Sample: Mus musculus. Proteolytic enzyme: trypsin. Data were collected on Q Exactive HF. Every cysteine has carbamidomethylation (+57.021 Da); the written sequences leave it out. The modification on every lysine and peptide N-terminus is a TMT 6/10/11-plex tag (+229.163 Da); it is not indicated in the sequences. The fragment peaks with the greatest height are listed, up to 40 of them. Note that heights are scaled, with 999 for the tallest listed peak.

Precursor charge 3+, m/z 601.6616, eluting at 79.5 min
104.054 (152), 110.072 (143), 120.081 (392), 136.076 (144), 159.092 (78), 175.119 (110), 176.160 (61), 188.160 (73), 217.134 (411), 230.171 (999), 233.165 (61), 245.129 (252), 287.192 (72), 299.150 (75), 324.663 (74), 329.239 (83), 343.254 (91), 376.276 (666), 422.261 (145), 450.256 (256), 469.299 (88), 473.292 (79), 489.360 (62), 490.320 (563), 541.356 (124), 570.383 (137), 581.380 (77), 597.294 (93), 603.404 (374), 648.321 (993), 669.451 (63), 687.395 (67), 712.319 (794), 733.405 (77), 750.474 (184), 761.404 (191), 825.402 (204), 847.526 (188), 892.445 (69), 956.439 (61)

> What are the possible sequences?
GYM[+15.9949]DLMPFINK, 0.99

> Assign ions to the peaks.
imm. M 104.054 | imm. F 120.081 | imm. Y 136.076 | int. PF-CO 217.134 | intact tag 230.171 | int. PF 245.129 | b1 287.192 | y1 376.276 | a2 422.261 | b2 450.256 | y2-NH3 473.292 | y2 490.320 | b3 597.294 | y3 603.404 | b4-CH4SO 648.321 | b4 712.319 | y4 750.474 | b5-CH4SO 761.404 | b5 825.402 | y5 847.526 | b6-CH4SO 892.445 | b6 956.439

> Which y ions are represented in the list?
y1, y2, y3, y4 and y5.

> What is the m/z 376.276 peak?
That's y1 at m/z 376.276, in other words the last residue (K), charge 1+.

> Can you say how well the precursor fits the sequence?
Calculated m/z: 601.6577; error: +6.5 ppm.